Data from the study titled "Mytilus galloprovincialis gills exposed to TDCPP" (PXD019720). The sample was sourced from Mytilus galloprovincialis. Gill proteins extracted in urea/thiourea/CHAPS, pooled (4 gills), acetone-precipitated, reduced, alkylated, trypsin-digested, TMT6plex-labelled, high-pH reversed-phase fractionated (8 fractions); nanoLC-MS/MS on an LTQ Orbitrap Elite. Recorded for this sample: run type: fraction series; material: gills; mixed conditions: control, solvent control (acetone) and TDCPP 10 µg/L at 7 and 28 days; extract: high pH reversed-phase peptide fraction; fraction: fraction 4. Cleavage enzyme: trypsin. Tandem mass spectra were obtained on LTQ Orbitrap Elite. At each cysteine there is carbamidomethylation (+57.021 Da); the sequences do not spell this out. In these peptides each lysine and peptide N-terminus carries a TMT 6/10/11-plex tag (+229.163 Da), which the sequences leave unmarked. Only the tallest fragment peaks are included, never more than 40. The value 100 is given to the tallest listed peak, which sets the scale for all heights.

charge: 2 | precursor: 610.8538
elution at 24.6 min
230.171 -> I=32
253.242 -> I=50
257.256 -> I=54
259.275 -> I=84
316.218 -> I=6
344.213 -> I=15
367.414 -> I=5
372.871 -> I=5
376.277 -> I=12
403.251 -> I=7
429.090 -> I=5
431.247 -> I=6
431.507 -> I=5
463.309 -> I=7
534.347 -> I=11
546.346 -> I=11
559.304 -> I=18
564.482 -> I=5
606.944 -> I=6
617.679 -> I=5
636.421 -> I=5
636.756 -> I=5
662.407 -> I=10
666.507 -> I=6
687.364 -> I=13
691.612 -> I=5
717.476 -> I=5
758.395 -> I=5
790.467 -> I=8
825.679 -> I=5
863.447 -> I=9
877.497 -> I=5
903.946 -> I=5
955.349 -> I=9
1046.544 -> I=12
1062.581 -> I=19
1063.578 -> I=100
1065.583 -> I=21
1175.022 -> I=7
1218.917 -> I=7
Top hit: NSQQASK (confident)
Modifications: only the fixed ones; Molecular formula: C45[13C]8H91N13[15N]2O17; Error: +0.3 ppm; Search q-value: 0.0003; Precursor neutral mass: 1219.693 Da
Annotation:
230.171 -> I=32 <intact tag>
253.242 -> I=50 <n/a>
257.256 -> I=54 <n/a>
259.275 -> I=84 <n/a>
316.218 -> I=6 <a1>
344.213 -> I=15 <b1>
367.414 -> I=5 <n/a>
372.871 -> I=5 <n/a>
376.277 -> I=12 <y1>
403.251 -> I=7 <a2>
429.090 -> I=5 <n/a>
431.247 -> I=6 <b2>
431.507 -> I=5 <n/a>
463.309 -> I=7 <y2>
534.347 -> I=11 <y3>
546.346 -> I=11 <n/a>
559.304 -> I=18 <b3>
564.482 -> I=5 <n/a>
606.944 -> I=6 <n/a>
617.679 -> I=5 <n/a>
636.421 -> I=5 <n/a>
636.756 -> I=5 <n/a>
662.407 -> I=10 <y4>
666.507 -> I=6 <n/a>
687.364 -> I=13 <b4>
691.612 -> I=5 <n/a>
717.476 -> I=5 <n/a>
758.395 -> I=5 <b5>
790.467 -> I=8 <y5>
825.679 -> I=5 <n/a>
863.447 -> I=9 <n/a>
877.497 -> I=5 <y6>
903.946 -> I=5 <n/a>
955.349 -> I=9 <n/a>
1046.544 -> I=12 <n/a>
1062.581 -> I=19 <n/a>
1063.578 -> I=100 <n/a>
1065.583 -> I=21 <n/a>
1175.022 -> I=7 <n/a>
1218.917 -> I=7 <n/a>